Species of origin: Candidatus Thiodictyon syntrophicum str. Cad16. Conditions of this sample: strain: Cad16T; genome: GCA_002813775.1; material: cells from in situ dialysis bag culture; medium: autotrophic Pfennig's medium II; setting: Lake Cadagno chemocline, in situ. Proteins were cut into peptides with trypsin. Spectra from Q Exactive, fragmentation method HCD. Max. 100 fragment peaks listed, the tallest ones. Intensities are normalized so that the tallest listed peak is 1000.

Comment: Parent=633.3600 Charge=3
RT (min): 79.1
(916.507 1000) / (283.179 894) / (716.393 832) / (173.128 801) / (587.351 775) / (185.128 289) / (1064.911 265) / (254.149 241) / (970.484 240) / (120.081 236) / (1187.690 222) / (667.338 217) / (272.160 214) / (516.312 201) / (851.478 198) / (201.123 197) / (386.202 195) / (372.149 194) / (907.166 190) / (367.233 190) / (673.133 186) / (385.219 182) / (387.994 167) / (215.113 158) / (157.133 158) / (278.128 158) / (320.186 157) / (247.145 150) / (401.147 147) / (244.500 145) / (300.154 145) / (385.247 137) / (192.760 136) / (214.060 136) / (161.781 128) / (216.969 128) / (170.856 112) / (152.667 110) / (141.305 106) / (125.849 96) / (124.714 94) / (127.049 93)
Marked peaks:
ion	m/z
y4	516.312
y5	587.351
y6	716.393
y8	916.507
b2	185.128
b3	272.160
b4	385.247
y3-H2O	385.219
y3-NH3	386.202
b3-H2O	254.149
b4-H2O	367.233
a2	157.133
int(SI-CO)	173.128
int(SI)	201.123
int(LGE)	300.154
int(GEQG)	372.149
Candidate: IASILGEQGISIEAIQQK
Certainty: high
Close rivals: n/a
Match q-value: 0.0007; Source protein: Homoserine dehydrogenase (THSYN_19380, A0A2K8UCU5); Residues: 371-388; Species: Candidatus Thiodictyon; Precursor neutral mass: 1897.058 Da; Order taken from the database: I1-A2, L5-I10, S11-I12, I15-K18